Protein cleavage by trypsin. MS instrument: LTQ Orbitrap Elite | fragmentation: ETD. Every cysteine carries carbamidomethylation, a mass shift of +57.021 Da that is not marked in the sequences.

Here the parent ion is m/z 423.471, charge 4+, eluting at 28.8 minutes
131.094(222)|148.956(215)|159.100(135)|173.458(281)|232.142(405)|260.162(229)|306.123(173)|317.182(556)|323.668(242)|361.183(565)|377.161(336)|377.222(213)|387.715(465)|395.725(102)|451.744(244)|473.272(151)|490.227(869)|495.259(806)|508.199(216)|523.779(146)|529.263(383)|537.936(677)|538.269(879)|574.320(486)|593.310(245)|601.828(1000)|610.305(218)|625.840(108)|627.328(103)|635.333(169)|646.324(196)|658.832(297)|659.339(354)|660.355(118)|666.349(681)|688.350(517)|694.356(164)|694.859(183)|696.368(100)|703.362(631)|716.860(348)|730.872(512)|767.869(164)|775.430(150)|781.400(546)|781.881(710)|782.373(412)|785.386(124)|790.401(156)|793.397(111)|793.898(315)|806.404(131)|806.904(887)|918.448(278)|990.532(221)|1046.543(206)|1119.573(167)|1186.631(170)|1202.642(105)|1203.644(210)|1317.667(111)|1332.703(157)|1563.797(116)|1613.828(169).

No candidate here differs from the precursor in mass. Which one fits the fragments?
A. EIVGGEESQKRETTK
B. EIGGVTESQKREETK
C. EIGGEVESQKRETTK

Best fit: B

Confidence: 99%
Ion assignments: [(131.094, "z1"), (232.142, "z2"), (260.162, "c2"), (317.182, "c3"), (323.668, "z5++"), (361.183, "z3"), (387.715, "z6++"), (451.744, "z7++"), (473.272, "c5"), (490.227, "z4"), (495.259, "z8++"), (523.779, "c10++"), (574.320, "c6"), (601.828, "c11++"), (610.305, "z10++"), (646.324, "z5"), (666.349, "c12++"), (688.350, "z12++"), (703.362, "c7"), (716.860, "z13++"), (730.872, "c13++"), (775.430, "z6+H"), (781.400, "c14++"), (790.401, "c8"), (918.448, "c9"), (1046.543, "c10"), (1202.642, "c11")]